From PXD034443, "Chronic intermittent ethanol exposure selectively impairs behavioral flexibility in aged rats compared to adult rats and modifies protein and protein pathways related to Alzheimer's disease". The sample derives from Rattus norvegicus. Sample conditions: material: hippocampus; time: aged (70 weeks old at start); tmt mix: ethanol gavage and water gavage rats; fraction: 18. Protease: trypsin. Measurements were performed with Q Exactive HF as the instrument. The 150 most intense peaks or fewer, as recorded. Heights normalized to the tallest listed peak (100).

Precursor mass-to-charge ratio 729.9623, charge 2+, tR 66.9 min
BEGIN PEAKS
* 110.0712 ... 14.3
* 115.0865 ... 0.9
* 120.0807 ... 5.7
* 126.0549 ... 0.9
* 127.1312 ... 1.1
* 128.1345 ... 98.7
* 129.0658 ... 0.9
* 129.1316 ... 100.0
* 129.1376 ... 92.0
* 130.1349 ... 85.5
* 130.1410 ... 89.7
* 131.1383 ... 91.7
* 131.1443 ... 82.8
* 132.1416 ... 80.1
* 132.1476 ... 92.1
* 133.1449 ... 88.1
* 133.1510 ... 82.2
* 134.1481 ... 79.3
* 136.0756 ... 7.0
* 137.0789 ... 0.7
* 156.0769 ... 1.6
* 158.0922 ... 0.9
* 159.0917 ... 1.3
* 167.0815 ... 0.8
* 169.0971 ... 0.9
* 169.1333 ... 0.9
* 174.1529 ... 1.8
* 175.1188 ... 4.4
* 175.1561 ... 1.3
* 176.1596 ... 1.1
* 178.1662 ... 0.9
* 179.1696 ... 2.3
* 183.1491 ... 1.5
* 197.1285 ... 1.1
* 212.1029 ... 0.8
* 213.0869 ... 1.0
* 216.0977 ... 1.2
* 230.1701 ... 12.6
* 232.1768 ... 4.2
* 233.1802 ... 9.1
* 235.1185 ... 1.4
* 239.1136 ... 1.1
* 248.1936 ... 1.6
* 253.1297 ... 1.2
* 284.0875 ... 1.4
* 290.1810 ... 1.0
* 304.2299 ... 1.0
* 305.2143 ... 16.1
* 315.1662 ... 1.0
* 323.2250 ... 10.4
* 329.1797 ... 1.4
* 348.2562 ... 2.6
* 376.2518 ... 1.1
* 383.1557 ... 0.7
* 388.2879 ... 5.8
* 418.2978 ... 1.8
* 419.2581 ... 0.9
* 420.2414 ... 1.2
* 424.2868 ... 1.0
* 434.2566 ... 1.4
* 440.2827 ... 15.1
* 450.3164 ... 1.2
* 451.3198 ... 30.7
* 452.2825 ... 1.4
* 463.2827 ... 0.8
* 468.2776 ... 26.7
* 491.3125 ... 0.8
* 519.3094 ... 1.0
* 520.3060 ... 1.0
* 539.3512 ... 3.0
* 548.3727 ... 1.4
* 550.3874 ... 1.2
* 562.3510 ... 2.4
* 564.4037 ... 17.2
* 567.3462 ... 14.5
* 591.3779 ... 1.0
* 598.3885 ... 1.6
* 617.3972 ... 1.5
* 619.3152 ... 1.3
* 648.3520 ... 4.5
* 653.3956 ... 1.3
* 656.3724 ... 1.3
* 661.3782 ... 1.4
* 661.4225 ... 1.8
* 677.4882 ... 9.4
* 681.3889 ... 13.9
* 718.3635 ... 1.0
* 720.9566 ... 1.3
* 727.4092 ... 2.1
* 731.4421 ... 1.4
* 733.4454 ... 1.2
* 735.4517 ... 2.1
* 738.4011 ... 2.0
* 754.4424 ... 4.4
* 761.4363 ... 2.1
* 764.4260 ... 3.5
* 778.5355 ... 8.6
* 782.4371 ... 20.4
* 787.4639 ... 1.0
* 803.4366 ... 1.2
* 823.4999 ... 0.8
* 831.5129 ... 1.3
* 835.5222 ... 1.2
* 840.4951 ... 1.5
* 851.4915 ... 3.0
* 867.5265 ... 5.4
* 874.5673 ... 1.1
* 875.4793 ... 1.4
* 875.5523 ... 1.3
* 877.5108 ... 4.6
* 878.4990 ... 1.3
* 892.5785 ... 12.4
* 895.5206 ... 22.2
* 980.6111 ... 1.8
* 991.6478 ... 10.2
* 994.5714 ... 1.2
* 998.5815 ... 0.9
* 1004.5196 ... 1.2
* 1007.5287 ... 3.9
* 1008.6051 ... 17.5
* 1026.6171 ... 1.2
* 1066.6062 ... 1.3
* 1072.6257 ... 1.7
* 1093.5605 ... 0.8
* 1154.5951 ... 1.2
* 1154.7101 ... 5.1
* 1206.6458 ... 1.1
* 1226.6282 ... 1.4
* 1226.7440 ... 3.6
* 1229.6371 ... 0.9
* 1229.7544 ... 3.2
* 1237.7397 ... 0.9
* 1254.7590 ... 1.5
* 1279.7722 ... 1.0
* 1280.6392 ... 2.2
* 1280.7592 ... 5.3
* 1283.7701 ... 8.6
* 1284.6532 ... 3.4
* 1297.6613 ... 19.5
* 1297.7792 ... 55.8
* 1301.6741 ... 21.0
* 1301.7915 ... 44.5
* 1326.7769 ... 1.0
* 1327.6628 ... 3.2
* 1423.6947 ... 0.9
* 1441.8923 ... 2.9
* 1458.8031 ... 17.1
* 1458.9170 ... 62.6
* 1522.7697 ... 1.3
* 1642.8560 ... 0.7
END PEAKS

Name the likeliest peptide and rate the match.
1) (+304.21)-YVNTLLK(+304.21) - secure

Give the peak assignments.
451.3198 → y1
564.4037 → y2
677.4882 → y3
778.5355 → y4
892.5785 → y5
991.6478 → y6
468.2776 → b1
567.3462 → b2
681.3889 → b3
782.4371 → b4
895.5206 → b5
1008.6051 → b6
874.5673 → y5-H2O
875.5523 → y5-NH3
764.4260 → b4-H2O
877.5108 → b5-H2O
878.4990 → b5-NH3
440.2827 → a1
539.3512 → a2
653.3956 → a3
754.4424 → a4
867.5265 → a5
980.6111 → a6
720.9566 → precursor-H2O++
1458.9170 → precursor
315.1662 → int. VNT
329.1797 → int. NTL
136.0756 → imm(Y)
305.2143 → tag ion
127.1312 → tag reporter
128.1345 → tag reporter
129.1316 → tag reporter
129.1376 → tag reporter
130.1349 → tag reporter
130.1410 → tag reporter
131.1383 → tag reporter
131.1443 → tag reporter
132.1416 → tag reporter
132.1476 → tag reporter
133.1449 → tag reporter
133.1510 → tag reporter
134.1481 → tag reporter
137.0789 → imm(Y) iso1

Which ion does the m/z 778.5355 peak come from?
The peak at m/z 778.5355 is y4: the last 4 residues (TLLK), charge 1+.